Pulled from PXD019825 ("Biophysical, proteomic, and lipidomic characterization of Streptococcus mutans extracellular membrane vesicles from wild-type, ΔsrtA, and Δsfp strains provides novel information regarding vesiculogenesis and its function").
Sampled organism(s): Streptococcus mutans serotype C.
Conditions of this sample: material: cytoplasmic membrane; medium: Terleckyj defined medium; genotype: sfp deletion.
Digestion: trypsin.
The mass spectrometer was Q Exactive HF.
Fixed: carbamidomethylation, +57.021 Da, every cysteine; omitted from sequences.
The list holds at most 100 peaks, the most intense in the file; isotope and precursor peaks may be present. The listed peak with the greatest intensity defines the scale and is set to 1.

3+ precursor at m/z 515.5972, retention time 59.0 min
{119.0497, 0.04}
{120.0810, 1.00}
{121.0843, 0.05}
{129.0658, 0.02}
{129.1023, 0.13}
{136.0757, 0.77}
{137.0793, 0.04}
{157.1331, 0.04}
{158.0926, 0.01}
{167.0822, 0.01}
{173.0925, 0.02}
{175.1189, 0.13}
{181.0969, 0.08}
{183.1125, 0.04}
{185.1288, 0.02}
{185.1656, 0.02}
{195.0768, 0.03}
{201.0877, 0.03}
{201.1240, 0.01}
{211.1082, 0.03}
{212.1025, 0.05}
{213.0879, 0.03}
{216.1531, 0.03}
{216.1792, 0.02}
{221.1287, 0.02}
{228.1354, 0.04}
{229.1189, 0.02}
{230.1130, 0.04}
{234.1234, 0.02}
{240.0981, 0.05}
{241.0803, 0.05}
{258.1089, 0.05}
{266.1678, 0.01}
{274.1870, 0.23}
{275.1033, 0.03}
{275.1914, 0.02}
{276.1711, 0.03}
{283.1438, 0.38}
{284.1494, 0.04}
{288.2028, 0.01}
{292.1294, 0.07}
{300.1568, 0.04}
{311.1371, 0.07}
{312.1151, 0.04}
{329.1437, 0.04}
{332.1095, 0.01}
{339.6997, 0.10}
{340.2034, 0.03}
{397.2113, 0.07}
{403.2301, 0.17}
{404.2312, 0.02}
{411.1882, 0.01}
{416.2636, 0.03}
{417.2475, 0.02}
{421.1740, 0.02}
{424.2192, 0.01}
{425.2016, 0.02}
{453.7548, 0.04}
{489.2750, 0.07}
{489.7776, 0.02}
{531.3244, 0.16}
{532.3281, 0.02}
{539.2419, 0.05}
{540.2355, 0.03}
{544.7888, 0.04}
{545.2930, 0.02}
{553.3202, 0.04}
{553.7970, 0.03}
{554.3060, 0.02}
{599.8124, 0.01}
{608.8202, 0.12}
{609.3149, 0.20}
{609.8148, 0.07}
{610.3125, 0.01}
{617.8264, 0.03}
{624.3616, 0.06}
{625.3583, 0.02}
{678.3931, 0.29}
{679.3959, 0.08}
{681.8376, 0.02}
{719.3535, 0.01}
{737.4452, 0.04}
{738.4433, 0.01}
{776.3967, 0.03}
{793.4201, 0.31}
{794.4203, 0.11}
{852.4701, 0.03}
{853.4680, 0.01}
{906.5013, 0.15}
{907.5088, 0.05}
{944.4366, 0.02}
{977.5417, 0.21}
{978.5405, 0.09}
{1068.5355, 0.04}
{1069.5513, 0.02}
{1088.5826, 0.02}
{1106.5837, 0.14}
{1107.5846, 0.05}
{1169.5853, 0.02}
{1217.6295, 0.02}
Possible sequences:
#1 FYQEALDFKEVR - 0.99
Modified residues: none
Formula: C72H105N17O21
Theoretical neutral mass: 1543.7671 Da
Intensity explained: 82%
Source protein: Aldoketomutase (lguL, Q8DSZ8)
Protein positions: 19-30
Measured neutral mass: 1543.770 Da
Identified fragments: 120.08 (imm F); 121.08 (imm F isotope); 136.08 (imm Y); 137.08 (imm Y isotope); 157.13 (int AL-CO); 158.09 (y1-NH3); 173.09 (int EA-CO); 175.12 (y1); 185.13 (int AL); 201.09 (int EA); 201.12 (int LD-CO); 229.12 (int LD); 230.11 (int QE-CO); 240.10 (int QE-H2O); 258.11 (int QE); 266.17 (y4²⁺); 274.19 (y2); 275.19 (y2 isotope); 276.17 (int FK); 283.14 (a2); 284.15 (a2 isotope); 292.13 (int YQ); 300.16 (int ALD); 311.14 (b2); 329.14 (int QEA); 339.70 (y5²⁺); 340.20 (y5²⁺ isotope); 397.21 (y6²⁺); 403.23 (y3); 404.23 (y3 isotope); 421.17 (int YQE); 453.75 (y7²⁺); 489.28 (y8²⁺); 489.78 (y8²⁺ isotope); 531.32 (y4); 532.33 (y4 isotope); 544.79 (y9-H2O²⁺); 545.29 (y9-H2O²⁺ isotope); 553.80 (y9²⁺); 608.82 (y10-H2O²⁺); 609.31 (y10-NH3²⁺); 609.81 (y10-NH3²⁺ isotope); 610.31 (y10-NH3²⁺ 2nd isotope); 617.83 (y10²⁺); 678.39 (y5); 679.40 (y5 isotope); 776.40 (y6-NH3); 793.42 (y6); 794.42 (y6 isotope); 906.50 (y7); 907.51 (y7 isotope); 977.54 (y8); 978.54 (y8 isotope); 1088.58 (y9-H2O); 1106.58 (y9); 1107.58 (y9 isotope)